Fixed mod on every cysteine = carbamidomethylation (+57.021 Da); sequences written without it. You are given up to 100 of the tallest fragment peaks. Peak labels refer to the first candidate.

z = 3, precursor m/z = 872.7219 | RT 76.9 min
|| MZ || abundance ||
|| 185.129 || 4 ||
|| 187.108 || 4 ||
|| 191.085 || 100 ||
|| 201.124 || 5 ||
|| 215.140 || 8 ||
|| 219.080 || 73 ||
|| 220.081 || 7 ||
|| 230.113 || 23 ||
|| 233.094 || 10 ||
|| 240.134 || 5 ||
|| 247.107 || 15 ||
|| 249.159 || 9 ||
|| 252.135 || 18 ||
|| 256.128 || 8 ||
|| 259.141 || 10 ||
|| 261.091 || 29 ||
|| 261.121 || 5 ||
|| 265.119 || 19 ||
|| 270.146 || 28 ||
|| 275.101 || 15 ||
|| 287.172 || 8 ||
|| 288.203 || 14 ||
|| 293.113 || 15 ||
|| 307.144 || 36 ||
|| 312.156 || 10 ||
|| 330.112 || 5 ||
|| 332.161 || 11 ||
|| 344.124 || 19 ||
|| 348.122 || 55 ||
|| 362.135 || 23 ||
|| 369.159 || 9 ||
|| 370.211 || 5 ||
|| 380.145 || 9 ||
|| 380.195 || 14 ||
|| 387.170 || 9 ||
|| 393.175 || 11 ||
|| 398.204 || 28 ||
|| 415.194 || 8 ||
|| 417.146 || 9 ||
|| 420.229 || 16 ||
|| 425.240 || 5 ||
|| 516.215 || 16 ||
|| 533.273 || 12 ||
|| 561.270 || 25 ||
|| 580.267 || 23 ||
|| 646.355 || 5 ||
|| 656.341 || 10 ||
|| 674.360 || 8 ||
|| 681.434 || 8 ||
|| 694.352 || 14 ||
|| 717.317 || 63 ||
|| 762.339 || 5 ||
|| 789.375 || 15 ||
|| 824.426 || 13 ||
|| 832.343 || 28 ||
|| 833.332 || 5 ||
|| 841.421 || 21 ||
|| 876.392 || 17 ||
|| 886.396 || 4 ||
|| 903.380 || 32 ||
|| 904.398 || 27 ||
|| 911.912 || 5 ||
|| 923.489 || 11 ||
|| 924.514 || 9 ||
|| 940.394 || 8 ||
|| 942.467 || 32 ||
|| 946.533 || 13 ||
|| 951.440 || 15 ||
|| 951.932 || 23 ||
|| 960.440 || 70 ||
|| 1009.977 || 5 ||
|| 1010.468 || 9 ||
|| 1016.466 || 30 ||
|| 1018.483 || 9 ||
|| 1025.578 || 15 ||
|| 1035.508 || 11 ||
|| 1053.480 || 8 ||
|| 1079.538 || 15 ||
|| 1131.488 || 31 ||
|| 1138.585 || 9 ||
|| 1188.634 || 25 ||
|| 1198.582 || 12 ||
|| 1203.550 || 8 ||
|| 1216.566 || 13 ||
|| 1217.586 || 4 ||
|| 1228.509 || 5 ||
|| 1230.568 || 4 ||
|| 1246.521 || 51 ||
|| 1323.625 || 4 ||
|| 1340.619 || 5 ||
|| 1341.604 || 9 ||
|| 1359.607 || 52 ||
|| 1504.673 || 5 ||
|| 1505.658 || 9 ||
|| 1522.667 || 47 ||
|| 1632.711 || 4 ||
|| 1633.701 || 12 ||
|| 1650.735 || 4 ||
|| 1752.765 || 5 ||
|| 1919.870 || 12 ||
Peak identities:
  191.09 a2
  219.08 b2
  960.44 y16(2+)
  717.32 y5
  348.12 b3
  1359.61 y11
  1246.52 y10
  1522.67 y12
  307.14 y2
  903.38 y7
  1131.49 y9
  1016.47 y8
  261.09 internal-ME
  398.20 internal-PATQ
  832.34 y6
  270.15 internal-PAT
  561.27 internal-PATQY
  580.27 y4
  230.11 internal-TQ
  951.93 y16-17(2+)
  362.14 internal-EYS-18
  265.12 internal-EY-28
  252.14 internal-PAT-18
  876.39 y14(2+)
  420.23 y3
  275.10 internal-EY-18
  293.11 internal-EY
  951.44 y16-18(2+)
  1633.70 y13-17
  1919.87 y16
  393.18 internal-TQY
  233.09 internal-ME-28
  1505.66 y12-17
  1341.60 y11-18
  380.15 internal-EYS
  1053.48 y18(2+)
  1009.98 y17(2+)
  1504.67 y12-18
  911.91 y15(2+)
  330.11 b3-18
  1228.51 y10-18
  185.13 internal-LA
  1632.71 y13-18
  187.11 internal-SV
  1650.74 y13
Peptide: SMEYSVPATQYLDDLADHCLCK 99%
Theoretical neutral mass: 2615.1342 Da
Share of listed intensity explained: 66%
Protein: Transglutaminase-like domain-containing protein (DPMN_092278, A0A9D4L232)
Protein positions: 629-650
Organism: Dreissena polymorpha

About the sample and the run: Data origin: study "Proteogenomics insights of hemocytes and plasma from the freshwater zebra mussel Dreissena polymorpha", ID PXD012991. Source organism: Dreissena polymorpha. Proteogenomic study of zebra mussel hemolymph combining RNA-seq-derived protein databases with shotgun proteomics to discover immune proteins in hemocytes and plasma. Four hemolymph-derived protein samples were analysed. The proteins were cleaved with trypsin. What were the spectra measured on? Q Exactive.